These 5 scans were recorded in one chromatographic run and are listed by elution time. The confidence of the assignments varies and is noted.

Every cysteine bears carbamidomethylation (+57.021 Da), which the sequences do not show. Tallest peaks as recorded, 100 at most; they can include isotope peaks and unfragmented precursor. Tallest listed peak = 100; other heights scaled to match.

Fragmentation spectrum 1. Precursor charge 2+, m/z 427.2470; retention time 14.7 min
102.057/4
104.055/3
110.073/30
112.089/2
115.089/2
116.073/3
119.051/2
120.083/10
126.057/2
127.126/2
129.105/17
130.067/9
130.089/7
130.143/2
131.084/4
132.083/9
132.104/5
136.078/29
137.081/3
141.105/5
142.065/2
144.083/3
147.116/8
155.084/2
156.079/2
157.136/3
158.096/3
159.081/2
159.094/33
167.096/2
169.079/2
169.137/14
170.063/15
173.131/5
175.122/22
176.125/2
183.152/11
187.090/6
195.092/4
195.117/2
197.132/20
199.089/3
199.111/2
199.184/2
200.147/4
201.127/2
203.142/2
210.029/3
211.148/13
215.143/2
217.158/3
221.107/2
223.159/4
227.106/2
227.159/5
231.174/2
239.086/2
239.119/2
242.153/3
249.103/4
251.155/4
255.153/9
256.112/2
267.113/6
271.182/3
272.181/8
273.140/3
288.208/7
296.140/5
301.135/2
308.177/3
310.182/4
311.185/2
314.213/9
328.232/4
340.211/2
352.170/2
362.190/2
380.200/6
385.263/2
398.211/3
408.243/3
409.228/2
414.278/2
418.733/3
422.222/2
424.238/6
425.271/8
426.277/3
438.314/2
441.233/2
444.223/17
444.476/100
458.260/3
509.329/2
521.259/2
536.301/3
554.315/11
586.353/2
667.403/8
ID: no confident match

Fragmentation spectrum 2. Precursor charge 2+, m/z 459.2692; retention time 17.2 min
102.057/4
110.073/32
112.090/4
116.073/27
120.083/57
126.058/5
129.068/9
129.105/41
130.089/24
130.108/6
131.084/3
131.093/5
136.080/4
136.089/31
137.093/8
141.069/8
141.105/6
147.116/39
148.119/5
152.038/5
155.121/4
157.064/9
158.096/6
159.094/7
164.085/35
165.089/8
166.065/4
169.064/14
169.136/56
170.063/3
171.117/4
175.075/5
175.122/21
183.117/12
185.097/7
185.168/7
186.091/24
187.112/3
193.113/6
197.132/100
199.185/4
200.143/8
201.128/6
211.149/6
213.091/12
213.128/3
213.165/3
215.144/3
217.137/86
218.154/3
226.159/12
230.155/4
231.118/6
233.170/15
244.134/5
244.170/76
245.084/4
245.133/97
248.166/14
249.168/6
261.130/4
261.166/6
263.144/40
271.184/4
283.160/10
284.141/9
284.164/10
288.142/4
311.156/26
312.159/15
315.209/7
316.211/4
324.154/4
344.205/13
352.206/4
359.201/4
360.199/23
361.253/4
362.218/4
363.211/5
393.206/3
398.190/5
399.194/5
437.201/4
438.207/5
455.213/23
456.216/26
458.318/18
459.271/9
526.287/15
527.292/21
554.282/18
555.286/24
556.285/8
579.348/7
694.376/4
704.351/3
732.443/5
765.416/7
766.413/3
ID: no peptide assigned

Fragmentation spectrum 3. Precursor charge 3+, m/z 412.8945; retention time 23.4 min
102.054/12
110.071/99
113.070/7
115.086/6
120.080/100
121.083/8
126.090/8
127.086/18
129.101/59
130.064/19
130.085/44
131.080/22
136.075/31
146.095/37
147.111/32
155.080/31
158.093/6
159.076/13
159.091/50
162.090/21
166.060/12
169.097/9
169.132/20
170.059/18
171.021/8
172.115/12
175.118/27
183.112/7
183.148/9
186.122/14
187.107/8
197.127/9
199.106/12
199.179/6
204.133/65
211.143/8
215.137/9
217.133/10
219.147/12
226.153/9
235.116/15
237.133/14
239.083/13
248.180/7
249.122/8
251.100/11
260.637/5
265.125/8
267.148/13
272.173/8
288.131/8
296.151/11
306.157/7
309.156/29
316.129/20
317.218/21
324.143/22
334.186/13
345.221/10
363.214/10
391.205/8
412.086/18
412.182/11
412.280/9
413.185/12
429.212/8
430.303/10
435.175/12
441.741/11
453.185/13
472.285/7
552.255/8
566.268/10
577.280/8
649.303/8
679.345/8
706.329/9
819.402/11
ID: TGPVHWELLGK, 0.95
Formula: C58H89N15O15
Calculated mass: 1235.6663 Da
Error: -3.7 ppm
Species: Clonorchis sinensis
Residues the ladder does not order: T1-G2, P3-V4, H5-E7
Annotated peaks: Imm-H = 110.071, y2 = 204.133, y1-H2O = 129.101, Imm-W = 159.091, y1-NH3 = 130.085, y1 = 147.111, a2 = 131.080, y3 = 317.218, y2-H2O = 186.122, b2 = 159.076, internal-HWE = 453.185, internal-PVH = 334.186, internal-HWE-H2O = 435.175, Imm-E = 102.054, y7 2+ = 441.741, internal-HWEL = 566.268, y4 = 430.303, internal-WEL = 429.212, internal-VHWE = 552.255, y2-NH3 = 187.107, internal-GPVH = 391.205, internal-PVHWE = 649.303

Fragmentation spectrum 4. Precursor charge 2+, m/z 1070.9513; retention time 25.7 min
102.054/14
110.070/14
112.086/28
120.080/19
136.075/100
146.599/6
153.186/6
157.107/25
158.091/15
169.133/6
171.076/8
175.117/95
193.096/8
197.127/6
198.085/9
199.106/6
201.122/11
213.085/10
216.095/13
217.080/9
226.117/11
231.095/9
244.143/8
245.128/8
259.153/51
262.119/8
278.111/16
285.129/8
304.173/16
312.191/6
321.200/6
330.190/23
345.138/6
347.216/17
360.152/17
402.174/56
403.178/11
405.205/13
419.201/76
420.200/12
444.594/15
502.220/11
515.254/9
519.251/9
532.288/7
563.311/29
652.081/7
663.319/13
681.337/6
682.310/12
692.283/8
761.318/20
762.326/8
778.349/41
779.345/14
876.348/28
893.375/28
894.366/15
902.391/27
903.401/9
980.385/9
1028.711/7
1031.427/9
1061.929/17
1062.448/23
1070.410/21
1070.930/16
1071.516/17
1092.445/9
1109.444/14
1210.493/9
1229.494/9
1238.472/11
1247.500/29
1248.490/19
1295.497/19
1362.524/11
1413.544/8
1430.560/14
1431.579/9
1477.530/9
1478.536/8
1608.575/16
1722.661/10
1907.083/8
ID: no peptide assigned

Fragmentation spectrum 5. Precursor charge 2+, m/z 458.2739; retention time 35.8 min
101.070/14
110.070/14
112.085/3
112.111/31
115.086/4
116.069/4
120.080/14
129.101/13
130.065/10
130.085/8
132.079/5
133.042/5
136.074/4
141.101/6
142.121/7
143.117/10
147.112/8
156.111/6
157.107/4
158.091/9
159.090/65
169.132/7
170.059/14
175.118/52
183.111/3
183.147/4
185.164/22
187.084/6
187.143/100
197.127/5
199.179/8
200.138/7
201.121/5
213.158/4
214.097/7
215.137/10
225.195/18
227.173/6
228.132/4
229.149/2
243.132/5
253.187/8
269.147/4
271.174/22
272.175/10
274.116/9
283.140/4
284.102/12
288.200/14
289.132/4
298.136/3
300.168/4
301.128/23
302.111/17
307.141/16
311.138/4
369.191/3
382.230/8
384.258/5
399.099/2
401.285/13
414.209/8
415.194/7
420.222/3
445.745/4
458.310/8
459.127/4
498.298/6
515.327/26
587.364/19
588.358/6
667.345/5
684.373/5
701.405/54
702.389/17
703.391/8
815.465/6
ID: TLWNLLR, 0.85
Formula: C43H70N12O10
Calculated mass: 914.5338 Da
Error: -0.6 ppm
Residues the ladder does not order: T1-L2
Annotated peaks: a2 = 187.143, Imm-W = 159.090, y5 = 701.405, y1 = 175.118, y4 = 515.327, internal-WN = 301.128, y2-NH3 = 271.174, y2 = 288.200, y3 = 401.285, internal-LW-CO = 272.175, b2 = 215.137, y1-NH3 = 158.091, internal-LWN = 414.209, internal-LL-CO = 199.179, internal-NL-CO = 200.138, y4-NH3 = 498.298, internal-LL = 227.173, y3-NH3 = 384.258, y5-NH3 = 684.373, b2-H2O = 197.127, internal-NL = 228.132, y1-H2O = 157.107, internal-LW = 300.168, Imm-R-NH3 = 112.085

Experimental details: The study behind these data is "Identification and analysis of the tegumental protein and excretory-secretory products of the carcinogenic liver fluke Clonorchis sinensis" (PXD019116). The study's record names Rattus norvegicus and Clonorchis sinensis. Proteome characterisation of adult Clonorchis sinensis liver flukes, a carcinogenic parasite, to find excretory-secretory products, tegument proteins and outer surface proteins. Three fractions were each analysed once: 6-h culture supernatant, sequentially extracted tegument, and surface-biotinylated proteins purified by streptavidin. Conditions of this sample: time: adult stage. Protease used: trypsin. The instrument used was LTQ Orbitrap Elite.